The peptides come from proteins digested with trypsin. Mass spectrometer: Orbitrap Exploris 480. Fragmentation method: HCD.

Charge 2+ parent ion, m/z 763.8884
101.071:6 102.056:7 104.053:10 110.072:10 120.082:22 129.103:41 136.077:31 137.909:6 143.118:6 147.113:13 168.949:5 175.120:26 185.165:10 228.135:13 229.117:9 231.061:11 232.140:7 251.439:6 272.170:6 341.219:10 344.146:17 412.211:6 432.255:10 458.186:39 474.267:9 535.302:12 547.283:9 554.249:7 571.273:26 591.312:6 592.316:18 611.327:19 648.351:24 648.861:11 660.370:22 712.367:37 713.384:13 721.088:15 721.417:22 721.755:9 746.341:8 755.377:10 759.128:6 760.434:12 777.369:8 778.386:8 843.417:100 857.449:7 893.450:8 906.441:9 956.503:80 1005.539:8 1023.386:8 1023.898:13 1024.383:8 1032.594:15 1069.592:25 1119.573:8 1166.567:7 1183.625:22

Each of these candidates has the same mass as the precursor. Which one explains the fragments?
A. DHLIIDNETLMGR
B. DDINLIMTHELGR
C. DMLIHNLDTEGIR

B (DDINLIMTHELGR). Matched b and y ions by option: 2 for A, 16 for B and 2 for C.

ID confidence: 0.99
What each peak is:
843.417	y7
956.503	y8
458.186	b4
712.367	y6
175.120	y1
571.273	b5
1069.592	y9
1183.625	y10
611.327	y5
592.316	y10^2+
344.146	b3
228.135	int IN
535.302	y9^2+
231.061	b2
648.861	y11^2+
341.219	int INL
110.072	imm H
755.377	precursor-NH3^2+
104.053	imm M
474.267	y4
229.117	int DI
102.056	imm E
232.140	y2
554.249	b5-NH3